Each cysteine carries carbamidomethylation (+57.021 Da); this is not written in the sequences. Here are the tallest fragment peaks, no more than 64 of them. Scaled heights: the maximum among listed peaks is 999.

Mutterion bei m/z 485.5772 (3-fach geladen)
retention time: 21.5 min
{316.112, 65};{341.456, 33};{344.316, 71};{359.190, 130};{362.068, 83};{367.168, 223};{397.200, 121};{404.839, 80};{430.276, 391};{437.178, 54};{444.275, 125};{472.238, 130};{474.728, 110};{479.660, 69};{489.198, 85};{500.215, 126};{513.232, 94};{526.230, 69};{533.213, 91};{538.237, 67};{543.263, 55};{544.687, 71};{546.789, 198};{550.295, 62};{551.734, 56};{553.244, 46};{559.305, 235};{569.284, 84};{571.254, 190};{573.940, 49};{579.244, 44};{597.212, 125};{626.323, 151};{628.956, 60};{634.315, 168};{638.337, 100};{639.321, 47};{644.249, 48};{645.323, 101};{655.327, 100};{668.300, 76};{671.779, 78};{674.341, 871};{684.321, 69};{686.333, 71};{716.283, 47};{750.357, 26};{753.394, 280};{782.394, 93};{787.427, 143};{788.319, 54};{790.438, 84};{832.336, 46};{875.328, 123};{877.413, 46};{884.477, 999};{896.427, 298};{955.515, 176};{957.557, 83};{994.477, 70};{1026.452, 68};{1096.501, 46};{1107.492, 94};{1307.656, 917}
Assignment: FGSAHAPLDEALAR (99%)
Chemical formula: C64H99N19O20; Precursor mass error: -14.8 ppm; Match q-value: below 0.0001; Protein: Imidazoleglycerol-phosphate dehydratase (PDIGIT_LOCUS7003, A0A9W4XQN9); Position in protein: 125-138; Organism: Periconia digitata; Measured neutral mass: 1453.710 Da; Residues the ladder does not order: G2-A4, L12-R14
Peak annotations:
- int. DEA, 316.112
- int. SAHA, 367.168
- y4, 430.276
- b5, 500.215
- b10^2, 513.232
- a6, 543.263
- y10^2, 546.789
- b6-H2O, 553.244
- y5, 559.305
- b6, 571.254
- y13-H2O^2, 645.323
- b7, 668.300
- y6, 674.341
- y7, 787.427
- y8, 884.477
- b9, 896.427
- y9, 955.515
- b11, 1096.501
- y13, 1307.656

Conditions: The sample was taken from Periconia digitata. Recorded for this sample: strain: Y3 (CNCM I-4278); material: mycelium. Digested with trypsin. The instrument used was timsTOF Pro.